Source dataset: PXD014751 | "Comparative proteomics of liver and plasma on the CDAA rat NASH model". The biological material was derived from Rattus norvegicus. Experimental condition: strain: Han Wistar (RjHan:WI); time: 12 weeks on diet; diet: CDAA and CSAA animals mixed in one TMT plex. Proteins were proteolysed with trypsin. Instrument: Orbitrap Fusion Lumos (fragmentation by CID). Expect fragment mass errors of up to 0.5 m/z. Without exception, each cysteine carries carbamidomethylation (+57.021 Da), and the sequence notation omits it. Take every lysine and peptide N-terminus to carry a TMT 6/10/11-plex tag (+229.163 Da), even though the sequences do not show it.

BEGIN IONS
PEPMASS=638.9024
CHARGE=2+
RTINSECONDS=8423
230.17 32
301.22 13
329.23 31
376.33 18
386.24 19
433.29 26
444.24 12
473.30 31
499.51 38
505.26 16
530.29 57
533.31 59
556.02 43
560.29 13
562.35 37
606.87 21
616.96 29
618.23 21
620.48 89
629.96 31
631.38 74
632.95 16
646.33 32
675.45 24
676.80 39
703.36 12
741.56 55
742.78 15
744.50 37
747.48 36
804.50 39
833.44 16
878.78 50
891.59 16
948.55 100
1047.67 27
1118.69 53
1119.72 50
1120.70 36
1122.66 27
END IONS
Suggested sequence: VGFITGPK
Posterior probability: 99%
Alternatives: none
From protein: Kynurenine/alpha-aminoadipate aminotransferase, mitochondrial (Aadat, Q64602); Organism: Rattus norvegicus; Measured neutral mass: 1275.790 Da; Order taken from the database: none
Matched peaks: 376.33 y1, 473.30 y2, 530.29 y3, 631.38 y4, 744.50 y5, 891.59 y6, 948.55 y7, 329.23 b1, 386.24 b2, 533.31 b3, 646.33 b4, 747.48 b5, 804.50 b6, 301.22 a1, 505.26 a3, 629.96 precursor-H2O²⁺